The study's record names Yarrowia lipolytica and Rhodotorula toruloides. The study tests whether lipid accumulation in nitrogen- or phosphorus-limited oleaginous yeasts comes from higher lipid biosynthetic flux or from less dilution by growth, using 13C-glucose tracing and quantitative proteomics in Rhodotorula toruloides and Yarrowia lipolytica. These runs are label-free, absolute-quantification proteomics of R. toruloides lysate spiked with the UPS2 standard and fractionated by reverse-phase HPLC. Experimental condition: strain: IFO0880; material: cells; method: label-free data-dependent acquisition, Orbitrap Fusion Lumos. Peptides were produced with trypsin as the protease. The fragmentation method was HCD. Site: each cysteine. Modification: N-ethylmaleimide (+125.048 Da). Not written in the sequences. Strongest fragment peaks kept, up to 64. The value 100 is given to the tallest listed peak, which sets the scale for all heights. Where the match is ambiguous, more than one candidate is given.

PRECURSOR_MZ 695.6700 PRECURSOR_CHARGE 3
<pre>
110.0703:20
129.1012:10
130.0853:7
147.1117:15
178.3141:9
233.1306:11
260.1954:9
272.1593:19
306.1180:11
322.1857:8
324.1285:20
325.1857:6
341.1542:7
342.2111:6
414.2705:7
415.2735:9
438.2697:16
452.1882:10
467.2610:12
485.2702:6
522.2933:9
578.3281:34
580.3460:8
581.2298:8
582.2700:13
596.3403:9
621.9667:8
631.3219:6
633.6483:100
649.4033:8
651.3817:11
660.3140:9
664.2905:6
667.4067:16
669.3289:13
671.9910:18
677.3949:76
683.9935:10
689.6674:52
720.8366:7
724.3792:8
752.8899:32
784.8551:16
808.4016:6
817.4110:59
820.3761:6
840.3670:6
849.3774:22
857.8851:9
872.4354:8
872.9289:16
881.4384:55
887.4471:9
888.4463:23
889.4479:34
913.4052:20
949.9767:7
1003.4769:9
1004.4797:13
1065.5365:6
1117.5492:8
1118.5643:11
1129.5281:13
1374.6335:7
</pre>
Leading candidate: ADHQEGAAFDRELQEQLK (confidence 99%)
Formula: C88H137N27O32
Calculated mass: 2083.9923 Da
Explained intensity: 53%
Backbone bonds with an ion: 12 of 17
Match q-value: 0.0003
Fragment assignments:
m/z 633.6483: y16^3
m/z 817.4110: y14^2
m/z 881.4384: y15^2
m/z 689.6674: parent-H2O^3
m/z 752.8899: y13^2
m/z 849.3774: b15^2
m/z 324.1285: b3
m/z 110.0703: imm(H)
m/z 913.4052: b16^2
m/z 671.9910: y17^3
m/z 784.8551: b14^2
m/z 872.9289: y15-NH3^2
m/z 147.1117: y1
m/z 306.1180: b3-H2O
m/z 129.1012: y1-H2O
m/z 452.1882: b4
m/z 260.1954: y2
m/z 522.2933: y8^2
m/z 581.2298: b5
m/z 872.4354: y15-H2O^2
m/z 724.3792: y12^2
m/z 130.0853: y1-NH3
m/z 949.9767: y16^2
m/z 808.4016: y14-H2O^2
m/z 840.3670: b15-H2O^2
m/z 664.2905: b12^2